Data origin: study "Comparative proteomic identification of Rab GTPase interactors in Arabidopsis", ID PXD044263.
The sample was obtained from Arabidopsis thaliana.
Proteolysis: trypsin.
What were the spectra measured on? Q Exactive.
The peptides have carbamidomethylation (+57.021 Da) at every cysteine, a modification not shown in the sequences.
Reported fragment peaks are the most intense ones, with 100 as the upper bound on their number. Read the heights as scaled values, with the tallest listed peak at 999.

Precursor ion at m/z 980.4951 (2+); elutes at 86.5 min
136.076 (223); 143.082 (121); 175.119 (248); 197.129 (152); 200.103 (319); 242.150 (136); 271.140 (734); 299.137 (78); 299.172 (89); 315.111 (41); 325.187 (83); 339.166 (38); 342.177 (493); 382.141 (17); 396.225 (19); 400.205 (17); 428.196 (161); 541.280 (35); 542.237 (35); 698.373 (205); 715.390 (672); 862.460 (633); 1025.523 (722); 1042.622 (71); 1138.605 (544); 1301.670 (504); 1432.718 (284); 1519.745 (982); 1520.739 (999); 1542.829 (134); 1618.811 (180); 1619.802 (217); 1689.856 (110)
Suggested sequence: AAQAVSMYLYFPCGIIR
Assignment confidence: 0.99
PTMs: only the fixed ones
Molecular formula: C90H138N22O23S2
Precursor mass error: +0.5 ppm
Explained intensity: 90%
Observed mass: 1958.976 Da
Fragment assignments: 175.119 = y1, 715.390 = y6, 862.460 = y7, 1025.523 = y8, 1138.605 = y9, 1301.670 = y10, 1432.718 = y11, 1519.745 = y12, 1618.811 = y13, 1689.856 = y14, 143.082 = b2, 271.140 = b3, 342.177 = b4, 200.103 = AQ internal, 299.172 = QAV internal, 315.111 = PCG internal, 382.141 = SMY internal, 428.196 = PCGI internal, 541.280 = PCGII internal, 136.076 = immonium Y, 1520.739 = y12 isotope, 1619.802 = y13 isotope